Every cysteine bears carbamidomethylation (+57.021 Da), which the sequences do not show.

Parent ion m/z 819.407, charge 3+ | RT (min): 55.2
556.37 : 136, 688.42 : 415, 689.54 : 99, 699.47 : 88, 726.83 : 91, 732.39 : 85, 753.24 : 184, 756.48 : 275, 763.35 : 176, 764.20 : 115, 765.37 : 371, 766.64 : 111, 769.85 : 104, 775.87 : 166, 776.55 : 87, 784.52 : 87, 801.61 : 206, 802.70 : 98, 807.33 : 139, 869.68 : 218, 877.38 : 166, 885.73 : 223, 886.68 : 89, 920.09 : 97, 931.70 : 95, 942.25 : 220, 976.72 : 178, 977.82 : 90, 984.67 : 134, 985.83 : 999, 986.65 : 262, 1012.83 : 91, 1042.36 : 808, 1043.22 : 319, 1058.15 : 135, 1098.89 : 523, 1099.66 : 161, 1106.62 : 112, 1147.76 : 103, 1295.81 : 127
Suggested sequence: YPIISIEDGLDENDWEGHKLL
Confidence in the match: 90%
Theoretical neutral mass: 2455.1907 Da
Matched intensity: 46%
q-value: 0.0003
Precursor neutral mass: 2455.199 Da
Termini: one end was not made by the enzyme
Order taken from the database: E7-D8, G9-K19
Identified fragments:
ion	m/z
y13++	763.35
y15++	885.73
y16++	942.25
y17++	985.83
y19++	1098.89
y20+++	765.37
b19++	1106.62
b20+++	775.87
b5-H2O+ or y9++	556.37
y18++ or b18++	1042.36

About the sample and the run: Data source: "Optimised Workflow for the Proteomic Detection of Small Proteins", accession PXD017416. The origin of the sample is Bacillus subtilis subsp. subtilis str. 168. Recorded for this sample: strain: 168 trp+; material: cells (intracellular proteins); extract: Arg-C digest; method: LTQ Orbitrap Elite, CID. Fragmentation mode: CID. Low-resolution MS/MS; allow 0.5 m/z on fragment masses.